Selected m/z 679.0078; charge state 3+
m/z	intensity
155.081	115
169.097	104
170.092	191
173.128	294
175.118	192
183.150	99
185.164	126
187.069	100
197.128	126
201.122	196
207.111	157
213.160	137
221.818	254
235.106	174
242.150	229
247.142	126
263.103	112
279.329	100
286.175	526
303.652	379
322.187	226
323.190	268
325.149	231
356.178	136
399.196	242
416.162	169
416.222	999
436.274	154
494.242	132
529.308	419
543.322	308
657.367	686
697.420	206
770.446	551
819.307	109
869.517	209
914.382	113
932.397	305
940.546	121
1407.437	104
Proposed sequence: SIGM[Oxidation]DPSDIYAVIQIPGSR, confident
Modifications: oxidation on M4
Theoretical neutral mass: 2034.0092 Da
Backbone bonds with an ion: 10 of 18
Source protein: Zinc finger CCHC domain-containing protein 3 (ZCCHC3, Q9NUD5)
Protein positions: 192-210
Organism: Homo sapiens
Stretches of unproven order: S1-I2, G3-D8, P16-S18
Annotated peaks: 416.22 y4; 657.37 y6; 770.45 y7; 529.31 y5; 932.40 b9; 173.13 a2; 399.20 y4-NH3; 242.15 int. IQ; 869.52 y8; 201.12 b2; 175.12 y1; 235.11 int. YA; 207.11 int. YA-CO; 213.16 int. VI; 185.16 int. VI-CO; 940.55 y9; 155.08 int. PG; 914.38 b9-H2O; 819.31 b8

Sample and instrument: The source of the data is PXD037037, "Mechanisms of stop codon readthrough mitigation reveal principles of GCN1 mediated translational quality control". Species in the dataset: Caenorhabditis elegans and Homo sapiens. Protein cleavage by trypsin. Mass spectrometer Q Exactive HF, fragmentation HCD.